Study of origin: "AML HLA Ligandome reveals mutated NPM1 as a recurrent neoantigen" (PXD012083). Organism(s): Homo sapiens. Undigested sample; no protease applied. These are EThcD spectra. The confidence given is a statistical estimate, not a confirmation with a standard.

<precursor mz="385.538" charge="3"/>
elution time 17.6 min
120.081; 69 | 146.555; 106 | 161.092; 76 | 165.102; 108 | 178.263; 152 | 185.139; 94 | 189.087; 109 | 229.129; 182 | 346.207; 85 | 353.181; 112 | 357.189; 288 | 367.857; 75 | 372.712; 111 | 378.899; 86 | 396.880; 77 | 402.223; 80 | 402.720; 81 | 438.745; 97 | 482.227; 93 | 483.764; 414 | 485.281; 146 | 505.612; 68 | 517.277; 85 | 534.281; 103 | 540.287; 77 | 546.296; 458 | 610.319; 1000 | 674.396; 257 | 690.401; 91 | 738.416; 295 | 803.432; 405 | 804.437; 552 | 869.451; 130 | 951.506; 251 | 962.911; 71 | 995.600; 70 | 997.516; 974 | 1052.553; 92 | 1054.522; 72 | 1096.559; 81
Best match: STFEKKMQR (confidence 99%)
Mods: none | Elemental formula: C49H83N15O15S | Calculated monoisotopic mass: 1153.5914 Da | Bonds covered: 8 of 8 | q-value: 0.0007 | Protein: Vacuolar protein sorting-associated protein 37A (VPS37A, Q8NEZ2) | Protein positions: 309-317 | Order not fixed by the main ion series: none
Interpreted peaks: 690.40: y5, 483.76: y7^2, 534.28: y8^2, 546.30: z4, 674.40: z5, 803.43: z6, 402.22: z6^2, 189.09: b2, 353.18: c3, 482.23: c4, 610.32: c5, 738.42: c6, 869.45: c7, 997.52: c8, 804.44: z6+H, 951.51: z7+H, 1052.55: z8+H, 161.09: a2, 517.28: internal EKKM, 120.08: imm F